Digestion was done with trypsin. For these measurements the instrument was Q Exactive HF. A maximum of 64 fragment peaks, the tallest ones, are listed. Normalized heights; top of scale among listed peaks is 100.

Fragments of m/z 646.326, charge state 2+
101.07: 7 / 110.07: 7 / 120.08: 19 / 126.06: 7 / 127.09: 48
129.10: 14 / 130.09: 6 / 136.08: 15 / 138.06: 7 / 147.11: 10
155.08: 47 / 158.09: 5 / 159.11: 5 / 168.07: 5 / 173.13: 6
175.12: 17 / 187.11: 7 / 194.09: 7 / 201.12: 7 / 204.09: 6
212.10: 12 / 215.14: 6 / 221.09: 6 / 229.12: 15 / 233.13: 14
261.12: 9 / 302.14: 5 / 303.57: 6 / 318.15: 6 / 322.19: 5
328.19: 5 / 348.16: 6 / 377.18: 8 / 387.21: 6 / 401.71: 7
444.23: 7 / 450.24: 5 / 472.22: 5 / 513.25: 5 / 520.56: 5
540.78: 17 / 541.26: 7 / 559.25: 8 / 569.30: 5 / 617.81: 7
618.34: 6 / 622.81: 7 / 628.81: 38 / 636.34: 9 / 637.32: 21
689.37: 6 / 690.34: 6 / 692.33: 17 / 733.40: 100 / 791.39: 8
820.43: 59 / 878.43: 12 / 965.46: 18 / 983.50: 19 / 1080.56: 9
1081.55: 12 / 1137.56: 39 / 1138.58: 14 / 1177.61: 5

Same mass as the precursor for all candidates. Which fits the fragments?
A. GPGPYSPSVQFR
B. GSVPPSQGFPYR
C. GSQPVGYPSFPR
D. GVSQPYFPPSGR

(A)
Looking at matched b and y ions, we get 16 for A, 2 for B, 2 for C and 2 for D.

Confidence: secure, 99%
Peak identities: y1 175.12, y2 322.19, y3 450.24, y5 636.34, y6 733.40, y7 820.43, y8 983.50, y9 1080.56, y9++ 540.78, y10 1137.56, y10++ 569.30, y11++ 617.81, b2 155.08, b3 212.10, b5 472.22, b6 559.25, y1-NH3 158.09, y5-H2O 618.34, y7-H2O++ 401.71, b3-H2O 194.09, a2 127.09, a5 444.23, precursor-H2O++ 637.32, internal SV-CO 159.11, internal SV 187.11, internal PY-CO 233.13, internal PY 261.12, internal GPY 318.15, internal PYS 348.16, imm Q 101.07, imm F 120.08, imm Y 136.08, y9 iso1 1081.55
Likely interfering peptide: LDVSSVATDTER/2 at m/z 646.82, with b2 229.12, b3 328.19, y6 692.33, y7 791.39, y8 878.43, y9 965.46